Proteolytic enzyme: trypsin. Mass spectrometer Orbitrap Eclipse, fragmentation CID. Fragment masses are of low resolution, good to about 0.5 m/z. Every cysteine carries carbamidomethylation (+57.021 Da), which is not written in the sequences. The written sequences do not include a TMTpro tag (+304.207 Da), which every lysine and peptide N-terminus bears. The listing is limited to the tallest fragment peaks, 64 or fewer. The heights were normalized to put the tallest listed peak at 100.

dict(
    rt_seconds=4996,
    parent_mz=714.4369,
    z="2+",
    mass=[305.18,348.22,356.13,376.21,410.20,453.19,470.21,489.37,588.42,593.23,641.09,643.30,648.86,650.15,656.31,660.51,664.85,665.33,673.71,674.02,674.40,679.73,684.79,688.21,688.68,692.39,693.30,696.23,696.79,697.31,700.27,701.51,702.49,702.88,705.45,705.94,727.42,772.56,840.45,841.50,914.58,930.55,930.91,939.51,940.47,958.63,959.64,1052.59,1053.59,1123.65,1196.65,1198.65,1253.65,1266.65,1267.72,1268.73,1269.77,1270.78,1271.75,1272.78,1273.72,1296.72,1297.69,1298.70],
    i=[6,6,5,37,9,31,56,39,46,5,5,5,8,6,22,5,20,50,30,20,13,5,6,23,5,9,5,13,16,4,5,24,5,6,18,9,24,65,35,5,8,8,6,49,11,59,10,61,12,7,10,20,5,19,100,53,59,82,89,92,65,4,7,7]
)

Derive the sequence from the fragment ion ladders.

With m/z 714.4369 and charge 2+, the precursor has a neutral mass of 1426.859 Da.

y ladder as read from the C-terminus, with water plus a proton (19.018) as the base:
y? 470.21: +451.19 = a gap (residues unknown)
y? 656.31: +186.10 = W
y? 727.42: +71.11 = A
y? 840.45: +113.03 = L/I
y? 939.51: +99.06 = V
y? 1052.59: +113.08 = L/I
MH+ exceeds the last y ion by 375.28, corresponding to A with the terminal +304.21

From the N-terminus, the b series, with one proton (1.007) as its origin:
b1 376.21: +375.20 = A with the terminal +304.21
b2 489.37: +113.16 = L/I
b3 588.42: +99.05 = V
b4 701.51: +113.09 = L/I
b5 772.56: +71.05 = A
b6 958.63: +186.07 = W
b? 1253.65: +295.02 = a gap (residues unknown)
From the last b ion up to MH+ less water: 156.21 = R

Reading, N- to C-terminus: ALVLAW[gap 295.02]R (unresolved stretches are given as masses). I and L are not distinguished.

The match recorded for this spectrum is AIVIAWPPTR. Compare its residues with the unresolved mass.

295.02 = PPT (calculated 295.153)
Its calculated mass is 1426.862 Da, and the precursor gives 1426.859.

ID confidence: very strong, 99%
Fragment matches:
470.21 y4
656.31 y5
727.42 y6
840.45 y7
939.51 y8
1052.59 y9
376.21 b1
489.37 b2
588.42 b3
701.51 b4
772.56 b5
958.63 b6
1253.65 b9
356.13 y3-NH3
348.22 a1
705.45 prec-H2O++
702.49 b4 iso1
841.50 y7 iso1
940.47 y8 iso1
959.64 b6 iso1
1053.59 y9 iso1